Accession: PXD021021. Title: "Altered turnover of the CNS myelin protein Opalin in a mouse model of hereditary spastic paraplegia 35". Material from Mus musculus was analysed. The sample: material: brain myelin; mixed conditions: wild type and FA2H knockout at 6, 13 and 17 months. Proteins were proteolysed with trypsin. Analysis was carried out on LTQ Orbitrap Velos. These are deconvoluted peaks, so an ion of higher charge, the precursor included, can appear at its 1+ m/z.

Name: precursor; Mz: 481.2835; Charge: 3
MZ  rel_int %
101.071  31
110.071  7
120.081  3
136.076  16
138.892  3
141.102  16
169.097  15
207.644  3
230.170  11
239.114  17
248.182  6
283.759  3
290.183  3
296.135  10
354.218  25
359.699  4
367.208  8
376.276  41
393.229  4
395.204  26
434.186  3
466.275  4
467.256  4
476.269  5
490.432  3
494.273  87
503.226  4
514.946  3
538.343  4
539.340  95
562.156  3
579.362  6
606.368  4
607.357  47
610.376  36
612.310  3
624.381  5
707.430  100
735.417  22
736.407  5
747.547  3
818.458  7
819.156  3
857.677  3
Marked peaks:
101.071: immonium Q
110.071: immonium H
136.076: immonium Y
141.102: internal PA-28
169.097: internal PA
230.170: tag ion
239.114: b2
296.135: b3
354.218: y4^2
359.699: b7-17^2
367.208: a4
376.276: y1
395.204: b4
466.275: y6-17^2
494.273: b5
539.340: y2
579.362: a6
607.357: b6
610.376: y3
707.430: y4
735.417: b7
818.458: y5-17
Top candidate: THGVVIQPAYK[+229.1629]
Probability: 99%
Other candidates: n/a
Modifications: a TMT 6/10/11-plex tag on K11
Theoretical neutral mass: 1440.8292 Da
Intensity explained: 89%
Backbone bonds with an ion: 9 of 10
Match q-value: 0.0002
Precursor neutral mass: 1440.829 Da